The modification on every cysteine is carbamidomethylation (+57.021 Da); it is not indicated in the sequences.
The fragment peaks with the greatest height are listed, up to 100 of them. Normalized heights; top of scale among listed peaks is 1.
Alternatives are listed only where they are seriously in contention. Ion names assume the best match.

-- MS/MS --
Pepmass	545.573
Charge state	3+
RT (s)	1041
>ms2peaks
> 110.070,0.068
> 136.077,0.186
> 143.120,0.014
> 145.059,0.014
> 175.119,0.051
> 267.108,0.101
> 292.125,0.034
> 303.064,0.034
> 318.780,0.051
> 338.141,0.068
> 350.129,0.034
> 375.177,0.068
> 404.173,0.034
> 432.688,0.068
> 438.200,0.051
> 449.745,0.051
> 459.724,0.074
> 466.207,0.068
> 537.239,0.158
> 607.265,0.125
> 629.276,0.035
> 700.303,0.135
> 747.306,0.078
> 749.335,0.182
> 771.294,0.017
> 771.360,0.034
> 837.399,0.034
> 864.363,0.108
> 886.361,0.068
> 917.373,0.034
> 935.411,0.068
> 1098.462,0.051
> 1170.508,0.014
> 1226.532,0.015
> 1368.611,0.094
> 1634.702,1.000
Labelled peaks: 607.265 -> y4, 749.335 -> y6 +AA, 375.177 -> y6^2+, 864.363 -> y7 +D, 432.688 -> y7^2+, 935.411 -> y8 +A, 1098.462 -> y9 +Y, 1226.532 -> y11 +GA, 1368.611 -> y13 +AA, 267.108 -> b2 +HE, 338.141 -> b3 +A, 466.207 -> b5 +AG, 537.239 -> b6 +A, 700.303 -> b7 +Y, 886.361 -> b9 +AD, 1634.702 -> precursor, 110.070 -> Imm-H, 136.077 -> Imm-Y
Ranking:
1. HEAAGAYADAAHCYK (99%)
Chemical formula: C70H99N21O23S | Explained intensity: 79% | Backbone bonds with an ion: 9 of 14 | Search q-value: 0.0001 | Stretches of unproven order: H1-E2, H12-K15

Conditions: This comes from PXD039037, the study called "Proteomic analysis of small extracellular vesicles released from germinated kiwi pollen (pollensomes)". Sample: Actinidia chinensis. The sample: material: extracellular vesicles from pollen; treatment: germinated pollen; medium: germination medium (10% sucrose, boric acid, calcium nitrate). Protein digestion was performed with trypsin. Recorded on TripleTOF 6600.